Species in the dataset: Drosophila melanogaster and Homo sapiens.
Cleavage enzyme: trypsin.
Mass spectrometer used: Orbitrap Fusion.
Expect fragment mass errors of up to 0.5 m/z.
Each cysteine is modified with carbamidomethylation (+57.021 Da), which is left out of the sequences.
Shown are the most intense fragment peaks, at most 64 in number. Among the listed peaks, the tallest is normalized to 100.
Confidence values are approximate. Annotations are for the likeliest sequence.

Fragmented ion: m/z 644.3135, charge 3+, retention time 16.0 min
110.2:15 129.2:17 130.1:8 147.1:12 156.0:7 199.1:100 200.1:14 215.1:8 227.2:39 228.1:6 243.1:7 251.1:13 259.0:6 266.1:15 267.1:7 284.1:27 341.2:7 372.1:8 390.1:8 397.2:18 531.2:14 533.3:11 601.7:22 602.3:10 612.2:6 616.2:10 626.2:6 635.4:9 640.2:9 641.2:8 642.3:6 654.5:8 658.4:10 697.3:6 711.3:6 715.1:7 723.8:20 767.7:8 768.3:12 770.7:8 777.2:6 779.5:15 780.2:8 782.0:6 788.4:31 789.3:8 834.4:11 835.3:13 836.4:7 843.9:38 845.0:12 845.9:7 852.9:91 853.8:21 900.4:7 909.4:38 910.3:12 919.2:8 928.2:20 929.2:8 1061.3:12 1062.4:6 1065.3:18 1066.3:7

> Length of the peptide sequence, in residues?
The peptide is 16 residues long.

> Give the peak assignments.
{"147.1": "y1", "284.1": "y2", "397.2": "y3", "626.2": "y5", "697.3": "y6", "768.3": "y7", "928.2": "y8", "1065.3": "y9", "533.3": "y9^2", "601.7": "y10^2", "658.4": "y11^2", "723.8": "y12^2", "788.4": "y13^2", "852.9": "y14^2", "909.4": "y15^2", "227.2": "b2", "616.2": "b5", "767.7": "b13^2", "266.1": "y2-H2O", "779.5": "y13-H2O^2", "843.9": "y14-H2O^2", "900.4": "y15-H2O^2", "711.3": "b6-H2O", "199.1": "a2", "929.2": "y8 M+1", "1066.3": "y9 M+1"}

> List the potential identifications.
LLEEMIHHCAANDIHK - very high, 99%

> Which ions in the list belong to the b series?
b2, b5 and b13.